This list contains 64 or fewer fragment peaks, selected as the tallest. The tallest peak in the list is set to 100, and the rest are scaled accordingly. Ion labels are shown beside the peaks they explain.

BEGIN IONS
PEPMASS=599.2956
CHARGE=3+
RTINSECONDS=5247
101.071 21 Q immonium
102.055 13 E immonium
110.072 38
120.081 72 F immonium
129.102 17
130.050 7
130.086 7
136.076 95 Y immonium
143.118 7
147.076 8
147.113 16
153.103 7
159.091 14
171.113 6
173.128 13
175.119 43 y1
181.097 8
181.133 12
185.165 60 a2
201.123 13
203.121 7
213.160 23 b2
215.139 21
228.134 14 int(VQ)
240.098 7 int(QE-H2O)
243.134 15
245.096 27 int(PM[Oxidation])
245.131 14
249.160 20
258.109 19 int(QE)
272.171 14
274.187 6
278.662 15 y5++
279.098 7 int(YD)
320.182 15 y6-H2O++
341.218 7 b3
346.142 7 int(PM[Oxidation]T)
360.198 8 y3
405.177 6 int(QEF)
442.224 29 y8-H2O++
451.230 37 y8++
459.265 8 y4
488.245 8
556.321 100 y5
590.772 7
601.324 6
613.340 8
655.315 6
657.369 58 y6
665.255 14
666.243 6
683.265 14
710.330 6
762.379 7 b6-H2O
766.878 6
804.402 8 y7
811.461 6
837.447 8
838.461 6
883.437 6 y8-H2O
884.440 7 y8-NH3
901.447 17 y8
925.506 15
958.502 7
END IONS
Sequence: IVQEFYDPM[Oxidation]TPVNAR
P(correct): 0.99
Other candidates: none
Species: Homo sapiens
Neutral mass: 1794.865 Da
Order taken from the database: I1-V2, E4-D7, N13-A14

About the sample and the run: Origin (species): Homo sapiens. Conditions of this sample: method: Q Exactive, LC-MS/MS. Cleaved with trypsin. Fragmentation = HCD.